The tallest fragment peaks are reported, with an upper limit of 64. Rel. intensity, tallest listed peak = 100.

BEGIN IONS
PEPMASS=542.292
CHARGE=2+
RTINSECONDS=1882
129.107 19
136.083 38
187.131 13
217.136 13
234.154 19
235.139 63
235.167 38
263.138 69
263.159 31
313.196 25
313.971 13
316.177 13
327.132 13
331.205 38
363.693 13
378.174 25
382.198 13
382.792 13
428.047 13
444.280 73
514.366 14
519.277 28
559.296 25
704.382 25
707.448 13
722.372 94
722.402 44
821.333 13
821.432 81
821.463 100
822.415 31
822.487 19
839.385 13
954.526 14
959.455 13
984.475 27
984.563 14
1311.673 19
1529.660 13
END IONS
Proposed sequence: VYVYDLPSK
Probability: 99%
Mods: none; Monoisotopic mass: 1082.5648 Da; Matched intensity: 47%; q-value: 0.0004; Precursor neutral mass: 1082.569 Da; Order taken from the database: S8-K9
Labelled peaks: y(2) +SK = 234.154; y(3) +P = 331.205; y(4) +L = 444.280; y(5) +D = 559.296; y(6) +Y = 722.372; y(7) +V = 821.432; y(8) +Y = 984.475; b(2) +VY = 263.138; y(3)-H2O = 313.196; y(6)-H2O = 704.382; a(2) = 235.139

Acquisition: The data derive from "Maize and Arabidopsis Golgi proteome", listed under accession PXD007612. The study's record names Arabidopsis thaliana and Zea mays. The digestion used trypsin. Analysis was carried out on TripleTOF 5600.